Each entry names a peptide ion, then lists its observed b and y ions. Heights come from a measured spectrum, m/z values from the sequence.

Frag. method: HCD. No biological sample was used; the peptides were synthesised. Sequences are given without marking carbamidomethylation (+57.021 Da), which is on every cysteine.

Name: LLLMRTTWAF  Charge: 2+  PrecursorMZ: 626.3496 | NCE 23
166.086 | 78 "y1+"
227.175 | 49 "b2+"
237.123 | 42 "y2+"
340.259 | 12 "b3+"
423.203 | 10 "y3+"
508.292 | 20 "b8++"
513.266 | 12 "y8++"
543.810 | 50 "b9++"
569.807 | 5 "y9++"
627.401 | 6 "b5+"
728.449 | 5 "b6+"
781.399 | 10 "y6+"
829.496 | 25 "b7+"
912.440 | 35 "y7+"
1015.576 | 65 "b8+"
1025.524 | 100 "y8+"
1086.613 | 57 "b9+"
1138.608 | 9 "y9+"

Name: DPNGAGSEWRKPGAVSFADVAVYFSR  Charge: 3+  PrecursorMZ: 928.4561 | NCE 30
175.119 | 31 "y1+"
213.087 | 19 "b2+"
327.130 | 7 "b3+"
384.151 | 38 "b4+"
409.219 | 6 "y3+"
455.188 | 40 "b5+"
572.283 | 31 "y4+"
599.242 | 5 "b7+"
599.784 | 7 "b11++"
671.351 | 29 "y5+"
742.388 | 72 "y6+"
761.873 | 10 "b15++"
793.404 | 26 "y15++"
805.390 | 6 "b16++"
841.457 | 79 "y7+"
857.452 | 10 "y16++"
914.442 | 28 "b18++"
956.484 | 81 "y8+"
971.956 | 22 "b19++"
1027.521 | 66 "y9+"
1028.542 | 65 "y18++"
1093.063 | 10 "y19++"
1136.579 | 25 "y20++"
1165.090 | 100 "y21++"
1174.589 | 50 "y10+"
1198.560 | 10 "b11+"
1200.608 | 42 "y22++"
1229.119 | 76 "y23++"
1261.609 | 75 "b24++"
1261.621 | 75 "y11+"
1286.141 | 40 "y24++"
1360.690 | 22 "y12+"
1585.801 | 9 "y15+"

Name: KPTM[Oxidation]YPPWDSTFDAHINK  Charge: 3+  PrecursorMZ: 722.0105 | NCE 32
147.113 | 12 "y1+"
226.155 | 15 "b2+"
261.156 | 24 "y2+"
291.672 | 3 "y5++"
319.154 | 6 "b5++"
327.203 | 3 "b3+"
349.185 | 3 "y6++"
367.681 | 59 "b6++"
374.240 | 15 "y3+"
416.207 | 16 "b7++"
422.719 | 14 "y7++"
473.243 | 6 "y8++"
474.238 | 14 "b4+"
511.299 | 20 "y4+"
516.759 | 7 "y9++"
566.760 | 10 "b9++"
582.336 | 28 "y5+"
637.301 | 100 "b5+"
667.312 | 2 "y11++"
697.363 | 30 "y6+"
715.839 | 3 "y12++"
734.354 | 19 "b6+"
764.365 | 18 "y13++"
844.431 | 46 "y7+"
895.896 | 3 "b15++"
945.479 | 21 "y8+"
1017.486 | 10 "b8+"
1018.465 | 5 "y17++"
1032.511 | 30 "y9+"
1132.513 | 11 "b9+"
1147.538 | 33 "y10+"
1219.545 | 3 "b10+"
1320.593 | 2 "b11+"
1333.617 | 8 "y11+"
1430.670 | 5 "y12+"
1653.725 | 3 "b14+"